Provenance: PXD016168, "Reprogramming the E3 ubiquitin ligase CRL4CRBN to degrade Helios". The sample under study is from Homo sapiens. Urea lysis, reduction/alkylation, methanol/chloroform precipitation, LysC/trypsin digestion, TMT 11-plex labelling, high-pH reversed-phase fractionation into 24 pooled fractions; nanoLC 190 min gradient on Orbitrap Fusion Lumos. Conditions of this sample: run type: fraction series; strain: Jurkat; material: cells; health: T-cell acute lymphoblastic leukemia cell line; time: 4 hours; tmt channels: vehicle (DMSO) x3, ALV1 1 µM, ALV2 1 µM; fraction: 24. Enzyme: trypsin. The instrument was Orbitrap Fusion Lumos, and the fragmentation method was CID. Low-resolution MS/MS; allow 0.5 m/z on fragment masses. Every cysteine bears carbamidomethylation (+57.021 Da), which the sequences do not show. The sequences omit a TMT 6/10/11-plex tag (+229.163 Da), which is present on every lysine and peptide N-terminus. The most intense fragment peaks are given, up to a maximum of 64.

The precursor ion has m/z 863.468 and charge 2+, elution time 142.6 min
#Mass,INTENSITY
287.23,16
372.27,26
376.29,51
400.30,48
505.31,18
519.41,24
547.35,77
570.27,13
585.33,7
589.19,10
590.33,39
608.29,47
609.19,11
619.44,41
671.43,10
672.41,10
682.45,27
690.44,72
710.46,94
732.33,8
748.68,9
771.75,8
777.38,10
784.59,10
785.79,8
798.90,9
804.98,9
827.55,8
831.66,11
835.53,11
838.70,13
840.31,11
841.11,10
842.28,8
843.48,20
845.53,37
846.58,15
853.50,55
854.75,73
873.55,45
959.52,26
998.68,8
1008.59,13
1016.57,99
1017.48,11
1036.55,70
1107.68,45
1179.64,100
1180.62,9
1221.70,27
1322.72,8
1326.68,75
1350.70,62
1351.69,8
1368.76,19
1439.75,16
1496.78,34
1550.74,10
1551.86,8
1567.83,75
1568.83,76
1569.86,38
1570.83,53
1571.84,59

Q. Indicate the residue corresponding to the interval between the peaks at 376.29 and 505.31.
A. The two peaks differ by 129.02; this matches glutamate (E), residue mass 129.04.

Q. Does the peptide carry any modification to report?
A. No modification to report.

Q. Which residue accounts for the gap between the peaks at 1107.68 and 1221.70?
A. The step is 114.02; asparagine (N) has residue mass 114.04 and matches it.

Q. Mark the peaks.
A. 287.23 -> b(1), 372.27 -> a(2), 376.29 -> y(1), 400.30 -> b(2), 505.31 -> y(2), 519.41 -> a(3), 547.35 -> b(3), 590.33 -> y(7)^2, 619.44 -> y(3), 672.41 -> y(4)-18, 682.45 -> a(4), 690.44 -> y(4), 710.46 -> b(4), 835.53 -> y(5)-18, 853.50 -> y(5), 854.75 -> p-18^2, 873.55 -> b(5), 998.68 -> y(6)-18, 1008.59 -> a(6), 1016.57 -> y(6), 1017.48 -> y(6) iso1, 1036.55 -> b(6), 1107.68 -> b(7), 1179.64 -> y(7), 1180.62 -> y(7) iso1, 1221.70 -> b(8), 1322.72 -> a(9), 1326.68 -> y(8), 1350.70 -> b(9), 1351.69 -> b(9) iso1, 1439.75 -> y(9)

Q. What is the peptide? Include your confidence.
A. GLFYYYANEK - 0.99

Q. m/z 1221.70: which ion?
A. m/z 1221.70, ion b(8), the first 8 residues (GLFYYYAN), charge 1+.

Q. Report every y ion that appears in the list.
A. y1, y2, y3, y4, y5, y6, y7, y8 and y9.

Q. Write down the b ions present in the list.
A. b1, b2, b3, b4, b5, b6, b7, b8 and b9.